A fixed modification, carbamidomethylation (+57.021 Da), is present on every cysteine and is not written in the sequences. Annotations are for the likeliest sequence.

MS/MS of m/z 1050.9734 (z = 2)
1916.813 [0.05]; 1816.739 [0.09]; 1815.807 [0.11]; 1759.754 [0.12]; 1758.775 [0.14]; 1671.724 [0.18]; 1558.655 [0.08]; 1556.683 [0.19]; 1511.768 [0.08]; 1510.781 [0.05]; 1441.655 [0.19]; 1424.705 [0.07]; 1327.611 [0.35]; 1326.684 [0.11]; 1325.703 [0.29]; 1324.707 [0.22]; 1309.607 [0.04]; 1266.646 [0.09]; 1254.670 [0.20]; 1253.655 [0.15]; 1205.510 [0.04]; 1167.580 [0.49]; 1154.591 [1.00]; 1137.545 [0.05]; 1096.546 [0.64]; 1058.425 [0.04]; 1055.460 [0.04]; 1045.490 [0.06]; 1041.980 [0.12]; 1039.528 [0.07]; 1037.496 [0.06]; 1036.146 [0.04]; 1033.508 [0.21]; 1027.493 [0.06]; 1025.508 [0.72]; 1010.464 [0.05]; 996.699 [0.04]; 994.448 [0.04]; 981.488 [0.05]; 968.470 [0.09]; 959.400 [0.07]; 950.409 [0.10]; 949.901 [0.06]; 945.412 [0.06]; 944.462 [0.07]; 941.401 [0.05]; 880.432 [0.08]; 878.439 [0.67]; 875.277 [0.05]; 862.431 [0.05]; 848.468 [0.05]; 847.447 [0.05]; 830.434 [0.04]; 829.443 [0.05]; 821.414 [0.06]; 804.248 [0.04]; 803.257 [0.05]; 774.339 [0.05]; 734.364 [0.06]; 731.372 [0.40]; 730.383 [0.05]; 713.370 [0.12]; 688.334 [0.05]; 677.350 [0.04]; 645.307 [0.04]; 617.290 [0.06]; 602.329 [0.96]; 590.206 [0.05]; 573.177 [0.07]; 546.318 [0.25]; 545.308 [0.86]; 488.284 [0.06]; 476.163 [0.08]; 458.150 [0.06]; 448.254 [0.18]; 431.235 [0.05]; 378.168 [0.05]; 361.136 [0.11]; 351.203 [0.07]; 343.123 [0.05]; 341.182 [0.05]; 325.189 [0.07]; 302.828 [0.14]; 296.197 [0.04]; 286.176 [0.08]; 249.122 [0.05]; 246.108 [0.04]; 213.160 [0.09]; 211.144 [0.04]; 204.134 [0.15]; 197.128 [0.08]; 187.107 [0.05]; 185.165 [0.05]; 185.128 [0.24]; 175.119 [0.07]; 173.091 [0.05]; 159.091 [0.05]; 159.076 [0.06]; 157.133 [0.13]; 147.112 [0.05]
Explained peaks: -
Match: unidentified
Measured neutral mass: 2099.932 Da

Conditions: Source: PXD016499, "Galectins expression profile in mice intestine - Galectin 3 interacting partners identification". Source species: Mus musculus. Sample details: strain: C57BL/6; material: jejunum enterocytes. Protease: trypsin. Fragmentation used: HCD.